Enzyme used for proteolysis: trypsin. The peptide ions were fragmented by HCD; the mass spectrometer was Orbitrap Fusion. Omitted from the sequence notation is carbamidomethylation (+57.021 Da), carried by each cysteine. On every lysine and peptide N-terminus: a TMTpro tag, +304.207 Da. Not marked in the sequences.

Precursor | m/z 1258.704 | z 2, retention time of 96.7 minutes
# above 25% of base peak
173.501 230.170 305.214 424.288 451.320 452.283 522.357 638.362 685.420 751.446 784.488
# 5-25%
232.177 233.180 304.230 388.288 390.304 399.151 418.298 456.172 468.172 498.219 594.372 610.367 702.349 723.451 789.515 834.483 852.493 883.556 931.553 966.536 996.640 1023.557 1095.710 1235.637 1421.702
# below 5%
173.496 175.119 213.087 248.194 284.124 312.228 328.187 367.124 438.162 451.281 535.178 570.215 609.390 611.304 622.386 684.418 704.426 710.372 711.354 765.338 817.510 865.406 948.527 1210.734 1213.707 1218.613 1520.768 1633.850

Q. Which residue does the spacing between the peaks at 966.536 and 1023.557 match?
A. The distance between the peaks is 57.021, which fits the residue mass of glycine (G), 57.021.

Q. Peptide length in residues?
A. The peptide has 17 residues.

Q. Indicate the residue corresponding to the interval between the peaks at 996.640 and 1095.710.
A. Gap of 99.070 observed, consistent with residue mass 99.068 for valine (V).

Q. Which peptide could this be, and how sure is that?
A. FWITNGPDADVLVVYAK, 99%

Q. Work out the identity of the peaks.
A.
213.087 → internal PD
284.124 → internal PDA
305.214 → whole tag
312.228 → internal VLV
328.187 → internal DVL
399.151 → internal PDAD
424.288 → a1
451.320 → y1
452.283 → b1
498.219 → internal PDADV
522.357 → y2
610.367 → a2
611.304 → internal PDADVL
638.362 → b2
685.420 → y3
723.451 → a3
751.446 → b3
784.488 → y4
834.483 → b4-H2O
852.493 → b4
883.556 → y5
948.527 → b5-H2O
966.536 → b5
996.640 → y6
1023.557 → b6
1095.710 → y7
1210.734 → y8
1218.613 → b8-NH3
1235.637 → b8
1421.702 → b10
1520.768 → b11
1633.850 → b12

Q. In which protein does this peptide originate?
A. Isovaleryl-CoA dehydrogenase, mitochondrial (Ivd, P12007), residues 195 to 211.

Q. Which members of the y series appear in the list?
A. y1, y2, y3, y4, y5, y6, y7 and y8.

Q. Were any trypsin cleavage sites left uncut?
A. No, none.